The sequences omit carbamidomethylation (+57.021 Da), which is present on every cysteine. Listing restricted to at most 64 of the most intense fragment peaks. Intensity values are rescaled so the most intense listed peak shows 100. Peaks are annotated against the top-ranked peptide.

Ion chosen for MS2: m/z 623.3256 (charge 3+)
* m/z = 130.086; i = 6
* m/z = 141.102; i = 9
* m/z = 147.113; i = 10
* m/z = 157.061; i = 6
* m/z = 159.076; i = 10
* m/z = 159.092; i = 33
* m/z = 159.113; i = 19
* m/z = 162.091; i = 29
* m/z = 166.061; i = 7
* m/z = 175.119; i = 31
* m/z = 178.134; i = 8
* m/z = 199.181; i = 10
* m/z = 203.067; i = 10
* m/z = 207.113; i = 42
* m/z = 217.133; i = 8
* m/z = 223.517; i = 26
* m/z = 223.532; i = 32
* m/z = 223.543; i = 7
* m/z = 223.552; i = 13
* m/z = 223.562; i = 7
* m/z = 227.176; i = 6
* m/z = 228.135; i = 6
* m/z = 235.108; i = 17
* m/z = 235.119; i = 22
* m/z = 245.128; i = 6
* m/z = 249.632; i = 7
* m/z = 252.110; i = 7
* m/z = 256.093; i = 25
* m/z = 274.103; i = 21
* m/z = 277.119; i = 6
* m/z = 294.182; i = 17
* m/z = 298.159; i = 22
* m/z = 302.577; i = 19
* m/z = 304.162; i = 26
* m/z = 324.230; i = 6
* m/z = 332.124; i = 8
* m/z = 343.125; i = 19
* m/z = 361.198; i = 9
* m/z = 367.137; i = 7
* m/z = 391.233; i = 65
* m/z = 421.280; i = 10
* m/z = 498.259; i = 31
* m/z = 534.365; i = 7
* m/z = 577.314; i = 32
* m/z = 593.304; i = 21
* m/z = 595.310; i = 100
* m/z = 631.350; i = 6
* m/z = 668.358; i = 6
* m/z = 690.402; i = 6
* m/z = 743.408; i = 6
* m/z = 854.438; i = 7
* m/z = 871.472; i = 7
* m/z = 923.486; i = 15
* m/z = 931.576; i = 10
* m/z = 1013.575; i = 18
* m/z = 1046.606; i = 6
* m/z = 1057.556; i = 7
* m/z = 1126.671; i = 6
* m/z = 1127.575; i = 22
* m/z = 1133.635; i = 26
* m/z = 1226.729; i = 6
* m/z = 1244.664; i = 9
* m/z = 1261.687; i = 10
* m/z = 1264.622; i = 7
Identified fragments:
m/z 130.086: y1-NH3
m/z 147.113: y1
m/z 159.092: W immonium
m/z 207.113: a2
m/z 235.108: b2
m/z 256.093: internal-SDA-H2O
m/z 274.103: internal-SDA
m/z 294.182: y2
m/z 332.124: b3-H2O
m/z 391.233: y3
m/z 577.314: y4
m/z 631.350: y10++
m/z 690.402: y5
m/z 931.576: y7
m/z 1046.606: y8
m/z 1133.635: y9
m/z 1244.664: y10-NH3
m/z 1261.687: y10
Candidates, best first:
* FSDASVQSDIKLWPFK (confidence 99%)
Modified residues: none; Calculated mass: 1866.9516 Da; Error: +1.8 ppm; Cleavages seen: 10 of 15; Observed mass: 1866.955 Da; Order not fixed by the main ion series: F1-S2, D3-V6, I10-K11

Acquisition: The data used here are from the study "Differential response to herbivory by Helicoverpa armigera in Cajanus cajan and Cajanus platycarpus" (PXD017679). The sample under study is from Cajanus cajan. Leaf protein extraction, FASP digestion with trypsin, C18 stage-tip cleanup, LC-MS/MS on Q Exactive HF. The sample: material: leaf. Digest: trypsin. Instrument: Q Exactive HF.